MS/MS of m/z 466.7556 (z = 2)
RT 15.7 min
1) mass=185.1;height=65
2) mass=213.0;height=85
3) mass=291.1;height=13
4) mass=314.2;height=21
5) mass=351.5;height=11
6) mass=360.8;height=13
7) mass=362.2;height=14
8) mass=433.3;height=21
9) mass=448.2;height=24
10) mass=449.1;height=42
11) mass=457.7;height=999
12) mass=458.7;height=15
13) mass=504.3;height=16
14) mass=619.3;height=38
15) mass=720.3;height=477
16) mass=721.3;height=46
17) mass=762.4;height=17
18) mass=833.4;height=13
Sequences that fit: {"VLTDAAASGK": 0.99}
Modified residues: none
Molecular formula: C39H69N11O15
Calculated mass: 931.4975 Da
Error: -0.9 ppm
Explained intensity: 92%
Bond coverage: 5 of 9
Stretches of unproven order: V1-L2, D4-A5, S8-K10
Fragment assignments:
ion	m/z
a2	185.1
b2	213.0
y3	291.1
b3	314.2
y4	362.2
y5	433.3
precursor-18^2+	457.7
y7	619.3
y8	720.3
y8 iso1	721.3

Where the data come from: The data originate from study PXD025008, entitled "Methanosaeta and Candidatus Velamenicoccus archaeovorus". The sample: run type: fraction series; organism: Methanosaeta and Candidatus Velamenicoccus archaeovorus (enrichment culture); material: cells; medium: methanogenic medium with limonene as carbon source; fraction: gel slice 02. Proteins were proteolysed with trypsin. Instrument: LTQ Orbitrap Velos; fragmentation: CID. Fragment m/z values are accurate only to about 0.5.